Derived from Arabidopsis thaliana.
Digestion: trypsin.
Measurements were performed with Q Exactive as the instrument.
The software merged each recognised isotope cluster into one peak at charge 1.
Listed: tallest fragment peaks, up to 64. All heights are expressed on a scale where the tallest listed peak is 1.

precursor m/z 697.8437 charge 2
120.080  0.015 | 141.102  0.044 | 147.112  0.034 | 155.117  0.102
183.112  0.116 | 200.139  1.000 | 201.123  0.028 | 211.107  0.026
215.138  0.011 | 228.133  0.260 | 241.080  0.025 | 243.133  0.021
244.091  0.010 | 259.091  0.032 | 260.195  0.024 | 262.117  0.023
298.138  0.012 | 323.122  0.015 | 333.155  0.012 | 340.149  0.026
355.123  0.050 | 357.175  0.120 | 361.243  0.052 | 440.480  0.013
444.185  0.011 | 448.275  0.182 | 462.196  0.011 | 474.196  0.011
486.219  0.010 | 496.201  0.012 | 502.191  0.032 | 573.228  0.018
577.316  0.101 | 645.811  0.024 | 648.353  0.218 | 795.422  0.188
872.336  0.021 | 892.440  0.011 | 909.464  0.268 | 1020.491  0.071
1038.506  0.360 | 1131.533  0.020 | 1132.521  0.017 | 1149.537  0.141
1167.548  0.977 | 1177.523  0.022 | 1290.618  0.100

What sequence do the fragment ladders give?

With m/z 697.8437 and charge 2+, the precursor has a neutral mass of 1393.673 Da.

y-ion ladder, read starting at the C-terminus, from H2O plus a proton (19.018):
y1 147.112: +128.094 = K
y2 260.195: +113.083 = L/I
y3 361.243: +101.048 = T
y4 448.275: +87.032 = S
y5 577.316: +129.041 = E
y6 648.353: +71.037 = A
y7 795.422: +147.069 = F
y8 909.464: +114.042 = N
y9 1038.506: +129.042 = E
y10 1167.548: +129.042 = E
Gap between the last y ion and the whole peptide (MH+): 227.13 = a gap consistent with A + R, or L/I + N, or Q + V

b series, reading in from the N-terminus, initial value a proton (1.007):
b2 228.133: +227.126 = a gap consistent with A + R, or L/I + N, or Q + V
b3 357.175: +129.042 = E
b4 486.219: +129.044 = E

That gives [227.126]EENFAESTLK; these steps do not settle the rest. L stands for leucine or isoleucine, which have the same mass.

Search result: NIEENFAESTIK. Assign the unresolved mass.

The gap of 227.126 is NI, calculated 227.127.
Its calculated mass is 1393.673 Da, and the precursor gives 1393.673.

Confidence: 0.99
Ion assignments:
mz,ion
147.112,y1
260.195,y2
361.243,y3
448.275,y4
577.316,y5
648.353,y6
795.422,y7
909.464,y8
1038.506,y9
1167.548,y10
228.133,b2
357.175,b3
486.219,b4
892.440,y8-NH3
1020.491,y9-H2O
1149.537,y10-H2O
211.107,b2-NH3
340.149,b3-NH3
200.139,a2
215.138,internal-TI
241.080,internal-EE-H2O
243.133,internal-IE
244.091,internal-EN
259.091,internal-EE
262.117,internal-NF
333.155,internal-NFA
462.196,internal-ENFA
120.080,immonium F